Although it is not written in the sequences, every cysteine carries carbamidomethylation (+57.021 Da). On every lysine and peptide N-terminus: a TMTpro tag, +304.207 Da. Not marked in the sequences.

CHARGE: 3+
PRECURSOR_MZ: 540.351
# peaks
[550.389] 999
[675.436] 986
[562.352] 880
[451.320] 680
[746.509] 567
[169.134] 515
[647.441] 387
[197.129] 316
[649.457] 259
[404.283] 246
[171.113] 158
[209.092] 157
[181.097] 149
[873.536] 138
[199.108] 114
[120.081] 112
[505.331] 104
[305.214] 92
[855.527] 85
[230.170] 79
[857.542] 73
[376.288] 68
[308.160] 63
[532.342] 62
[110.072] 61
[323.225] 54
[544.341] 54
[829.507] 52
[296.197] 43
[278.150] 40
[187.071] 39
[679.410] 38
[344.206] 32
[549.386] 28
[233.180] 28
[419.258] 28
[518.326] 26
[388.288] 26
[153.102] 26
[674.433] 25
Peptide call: VTGIPTPVVK [confident]
Molecular formula: C63[13C]14H133N13[15N]4O19; Intensity explained: 87%; Bond coverage: 8 of 9; Residues the ladder does not order: P5-T6
Ions assigned:
- 169.13: internal-PV-CO
- 171.11: internal-GI
- 181.10: internal-PT-H2O
- 197.13: internal-PV
- 199.11: internal-PT
- 296.20: internal-PVV
- 305.21: tag ion
- 376.29: a1
- 404.28: b1
- 451.32: y1
- 505.33: b2
- 544.34: b3-H2O
- 550.39: y2
- 562.35: b3
- 647.44: a4
- 649.46: y3
- 675.44: b4
- 746.51: y4
- 855.53: b6-H2O
- 873.54: b6

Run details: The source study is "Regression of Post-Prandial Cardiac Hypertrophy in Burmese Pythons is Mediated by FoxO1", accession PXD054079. Sample origin: Python bivittatus. Sample conditions: material: heart ventricle tissue; mixed: pooled feeding timepoints (TMT multiplex). Digestion: trypsin. Spectra from Q Exactive HF-X. Multiply charged fragments may be listed at their singly charged m/z, since the data were charge-deconvoluted.